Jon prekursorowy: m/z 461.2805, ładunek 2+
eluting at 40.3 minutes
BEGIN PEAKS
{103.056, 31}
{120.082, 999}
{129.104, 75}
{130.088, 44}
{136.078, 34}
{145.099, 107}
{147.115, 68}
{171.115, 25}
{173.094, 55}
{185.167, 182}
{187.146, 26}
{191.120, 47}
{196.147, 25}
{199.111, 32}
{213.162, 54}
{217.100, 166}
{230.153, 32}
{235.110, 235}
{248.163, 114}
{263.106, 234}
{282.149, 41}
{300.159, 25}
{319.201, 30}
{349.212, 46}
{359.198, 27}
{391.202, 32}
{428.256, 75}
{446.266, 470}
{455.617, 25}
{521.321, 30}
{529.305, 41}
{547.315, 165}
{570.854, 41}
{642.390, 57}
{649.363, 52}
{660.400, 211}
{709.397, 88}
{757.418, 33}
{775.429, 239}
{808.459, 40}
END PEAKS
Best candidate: LVNYLATK 99%
Molecular formula: C43H72N10O12; Precursor mass error: +14.4 ppm; Cleavages seen: 5 of 7; Stretches of unproven order: N3-L5
Identified fragments: 129.104 (y1-18), 130.088 (y1-17), 136.078 (imm. Y), 147.115 (y1), 185.167 (a2), 213.162 (b2), 230.153 (y2-18), 248.163 (y2), 319.201 (y3), 391.202 (NYL internal), 709.397 (y6), 808.459 (y7)

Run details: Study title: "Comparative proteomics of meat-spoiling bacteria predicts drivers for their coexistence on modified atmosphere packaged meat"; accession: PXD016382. Proteins were proteolysed with trypsin. Instrument: Q Exactive HF-X, HCD.